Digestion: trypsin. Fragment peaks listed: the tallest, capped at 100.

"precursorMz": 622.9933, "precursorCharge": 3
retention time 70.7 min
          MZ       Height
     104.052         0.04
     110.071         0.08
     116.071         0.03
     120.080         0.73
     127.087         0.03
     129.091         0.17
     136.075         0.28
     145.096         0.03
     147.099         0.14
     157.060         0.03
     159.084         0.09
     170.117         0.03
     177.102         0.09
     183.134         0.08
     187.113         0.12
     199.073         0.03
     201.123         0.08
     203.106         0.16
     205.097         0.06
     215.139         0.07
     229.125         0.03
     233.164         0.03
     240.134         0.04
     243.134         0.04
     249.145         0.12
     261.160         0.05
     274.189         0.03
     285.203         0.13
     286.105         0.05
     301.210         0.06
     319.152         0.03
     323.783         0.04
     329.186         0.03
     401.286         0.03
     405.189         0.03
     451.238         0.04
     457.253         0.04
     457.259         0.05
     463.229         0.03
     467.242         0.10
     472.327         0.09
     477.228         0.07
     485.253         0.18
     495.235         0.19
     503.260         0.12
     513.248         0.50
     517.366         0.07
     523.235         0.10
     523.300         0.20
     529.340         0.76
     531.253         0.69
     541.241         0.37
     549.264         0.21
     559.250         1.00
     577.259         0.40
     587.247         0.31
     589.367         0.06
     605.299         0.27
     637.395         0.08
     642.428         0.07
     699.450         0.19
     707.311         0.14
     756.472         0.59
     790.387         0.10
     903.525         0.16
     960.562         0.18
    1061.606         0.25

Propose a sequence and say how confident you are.
- SSEGAQFVTGFGGIGALLR: 99%

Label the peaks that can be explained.
401.286 -> y3, 472.327 -> y4, 529.340 -> y5, 642.428 -> y6, 699.450 -> y7, 756.472 -> y8, 960.562 -> y10, 1061.606 -> y11, 157.060 -> b2-H2O, 286.105 -> b3-H2O, 120.080 -> imm F

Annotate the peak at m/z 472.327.
You are looking at y4 at m/z 472.327, which corresponds to the last 4 residues (ALLR), charge 1+.

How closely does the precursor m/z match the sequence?
The theoretical m/z is 622.9951, which gives an error of -2.9 ppm.

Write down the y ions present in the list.
y3, y4, y5, y6, y7, y8, y10 and y11.